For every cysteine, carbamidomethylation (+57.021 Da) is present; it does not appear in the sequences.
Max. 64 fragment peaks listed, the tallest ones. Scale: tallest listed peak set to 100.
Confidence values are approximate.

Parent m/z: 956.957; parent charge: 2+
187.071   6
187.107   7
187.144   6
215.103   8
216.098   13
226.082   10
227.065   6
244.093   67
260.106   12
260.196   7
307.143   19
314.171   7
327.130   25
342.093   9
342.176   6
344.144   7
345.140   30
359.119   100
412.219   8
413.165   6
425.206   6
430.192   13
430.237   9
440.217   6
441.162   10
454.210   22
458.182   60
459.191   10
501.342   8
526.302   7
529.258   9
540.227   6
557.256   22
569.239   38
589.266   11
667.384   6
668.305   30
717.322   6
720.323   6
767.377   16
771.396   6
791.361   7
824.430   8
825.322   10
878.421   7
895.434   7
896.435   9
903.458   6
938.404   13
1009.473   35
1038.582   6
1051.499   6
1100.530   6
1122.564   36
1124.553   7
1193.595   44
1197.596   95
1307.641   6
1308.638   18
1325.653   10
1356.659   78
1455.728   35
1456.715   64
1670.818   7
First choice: NEDVVYALNQVVDFCK (confidence 0.99)
Modifications: only the fixed ones; Elemental formula: C84H129N21O28S; Calculated monoisotopic mass: 1911.9037 Da; Explained intensity: 62%; Cleavages seen: 13 of 15; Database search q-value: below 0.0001; Source protein: Nuclease SbcCD subunit D (sbcD, O67727); Residues: 21-36; Organism: Aquifex aeolicus
Peak annotations: b3 (359.119), y11 (1356.659), b2 (244.093), b4 (458.182), y10 (1193.595), y4 (569.239), y9 (1122.564), y12 (1455.728), y8 (1009.473), y5 (668.305), b5 (557.256), y3 (454.210), y2 (307.143), y6 (767.377), a4 (430.192), a2 (216.098), b4-NH3 (441.162), b2-H2O (226.082), b3-NH3 (342.093), a5 (529.258), int. DV (215.103), int. DVV (314.171), b7 (791.361), y7 (895.434), int. EDV (344.144), int. DV-CO (187.107), int. NQV (342.176), b2-NH3 (227.065), b5-NH3 (540.227), b6 (720.323)
Apparently also in the isolation window: DATGIMQPFECYQIIK (2+), giving b2 (187.071), y2 (260.196), b4 (345.140), y4 (501.342), b6 (589.266), b7 (717.322), y6 (824.430), y9 (1197.596), y10 (1325.653)

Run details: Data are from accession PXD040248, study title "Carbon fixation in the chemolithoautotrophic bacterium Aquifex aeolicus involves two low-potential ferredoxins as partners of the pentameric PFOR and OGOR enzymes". This one is from Aquifex aeolicus. Experimental condition: strain: VF5; material: cells; medium: SME mineral medium with H2/CO2 and thiosulfate; time: late exponential phase; extract: soluble fraction. The digestion used trypsin. The instrument was Q Exactive, and the fragmentation method was HCD.